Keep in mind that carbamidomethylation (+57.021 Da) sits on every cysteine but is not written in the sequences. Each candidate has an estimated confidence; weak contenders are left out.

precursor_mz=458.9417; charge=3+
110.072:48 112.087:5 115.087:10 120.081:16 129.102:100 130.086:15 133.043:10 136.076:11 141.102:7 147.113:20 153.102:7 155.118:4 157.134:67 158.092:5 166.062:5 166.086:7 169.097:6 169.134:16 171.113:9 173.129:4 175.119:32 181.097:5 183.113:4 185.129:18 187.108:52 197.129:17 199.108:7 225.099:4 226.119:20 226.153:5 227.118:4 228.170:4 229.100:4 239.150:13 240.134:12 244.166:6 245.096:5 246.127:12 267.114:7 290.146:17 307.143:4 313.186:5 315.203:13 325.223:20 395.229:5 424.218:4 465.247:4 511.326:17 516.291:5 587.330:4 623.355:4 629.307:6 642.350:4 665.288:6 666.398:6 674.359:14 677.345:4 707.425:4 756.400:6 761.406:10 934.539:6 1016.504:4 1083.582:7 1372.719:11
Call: ALQKPQPTPVKPA, 99%
Modifications: none
Elemental formula: C63H107N17O17
Monoisotopic mass: 1373.8031 Da
Precursor error: +0.1 ppm
Matched intensity: 28%
Cleavages seen: 7 of 12
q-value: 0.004
Neutral mass: 1373.803 Da
Order taken from the database: A1-L2, P5-Q6, P7-T8, P9-V10, P12-A13
Ions assigned:
| m/z | ion |
|---|---|
| 187.11 | y(2) |
| 315.20 | y(3) |
| 511.33 | y(5) |
| 934.54 | y(9) |
| 185.13 | b(2) |
| 313.19 | b(3) |
| 666.40 | b(6) |
| 169.10 | y(2)-H2O |
| 587.33 | y(11)-NH3++ |
| 157.13 | a(2) |
| 325.22 | internal PVK |
| 395.23 | internal PTPV |
| 424.22 | internal PQPT |

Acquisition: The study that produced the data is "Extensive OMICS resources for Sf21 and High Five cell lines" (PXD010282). Species in the dataset: Spodoptera frugiperda and Trichoplusia ni. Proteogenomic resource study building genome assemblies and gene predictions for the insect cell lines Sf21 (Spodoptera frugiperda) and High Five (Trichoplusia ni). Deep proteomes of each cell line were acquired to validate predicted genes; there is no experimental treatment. The sample: strain: Sf21; material: cells; extract: tryptic peptides, high pH reversed-phase prefractionated; method: MaxQuant Andromeda peak list, HCD FTMS. Digested with trypsin. Multiply charged fragments may be listed at their singly charged m/z, since the data were charge-deconvoluted.